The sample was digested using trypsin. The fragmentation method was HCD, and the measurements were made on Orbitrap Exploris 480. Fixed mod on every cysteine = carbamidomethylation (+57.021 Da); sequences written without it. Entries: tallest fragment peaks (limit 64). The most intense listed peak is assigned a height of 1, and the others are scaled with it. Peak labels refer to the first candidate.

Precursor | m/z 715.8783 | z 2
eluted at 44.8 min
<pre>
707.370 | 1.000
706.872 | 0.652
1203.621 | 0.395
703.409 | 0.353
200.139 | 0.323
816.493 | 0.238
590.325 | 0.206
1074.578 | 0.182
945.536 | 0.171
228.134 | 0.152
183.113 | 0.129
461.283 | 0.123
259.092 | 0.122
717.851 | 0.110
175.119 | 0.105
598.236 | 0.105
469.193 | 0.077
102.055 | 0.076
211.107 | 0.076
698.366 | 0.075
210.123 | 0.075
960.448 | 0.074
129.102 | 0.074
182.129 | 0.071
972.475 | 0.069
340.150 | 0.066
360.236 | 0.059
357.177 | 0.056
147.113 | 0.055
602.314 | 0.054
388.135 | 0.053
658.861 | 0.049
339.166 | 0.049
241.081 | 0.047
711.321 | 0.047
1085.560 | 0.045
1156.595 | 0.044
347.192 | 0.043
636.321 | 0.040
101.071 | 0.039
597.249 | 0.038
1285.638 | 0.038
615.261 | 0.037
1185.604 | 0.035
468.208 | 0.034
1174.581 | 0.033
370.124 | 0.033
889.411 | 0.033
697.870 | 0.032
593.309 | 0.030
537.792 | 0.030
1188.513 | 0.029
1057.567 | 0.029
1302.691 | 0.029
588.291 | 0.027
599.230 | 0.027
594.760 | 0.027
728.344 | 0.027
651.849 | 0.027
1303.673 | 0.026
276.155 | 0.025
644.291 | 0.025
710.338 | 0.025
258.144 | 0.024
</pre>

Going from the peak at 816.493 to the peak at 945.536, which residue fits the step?
The gap is 129.043, which matches glutamate (E), residue mass 129.043.

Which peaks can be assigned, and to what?
y1 = 175.119, y3 = 360.236, y4 = 461.283, y5 = 590.325, y6 = 703.409, y7 = 816.493, y8 = 945.536, y9 = 1074.578, y9++ = 537.792, y10 = 1203.621, y10++ = 602.314, y11 = 1302.691, y11++ = 651.849, b2 = 228.134, b3 = 357.177, b5 = 615.261, b6 = 728.344, y10-H2O = 1185.604, y10-H2O++ = 593.309, b2-H2O = 210.123, b2-NH3 = 211.107, b3-H2O = 339.166, b3-NH3 = 340.150, b4-H2O = 468.208, b4-NH3 = 469.193, b5-H2O = 597.249, b5-NH3 = 598.236, b6-H2O = 710.338, b6-NH3 = 711.321, a1 = 101.071, a2 = 200.139, parent-H2O++ = 706.872, parent-NH3++ = 707.370, internal-EE-H2O = 241.081, internal-EE = 259.092, internal-EEE-H2O = 370.124, internal-EEE = 388.135, imm(E) = 102.055

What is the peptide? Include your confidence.
  QVEEEIIETGKR (confidence 99%)

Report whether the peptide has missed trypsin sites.
Total missed: 1 (after K11).

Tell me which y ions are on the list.
y1, y3, y4, y5, y6, y7, y8, y9, y10 and y11.

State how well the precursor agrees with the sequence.
Expected m/z 715.8779; deviation +0.5 ppm.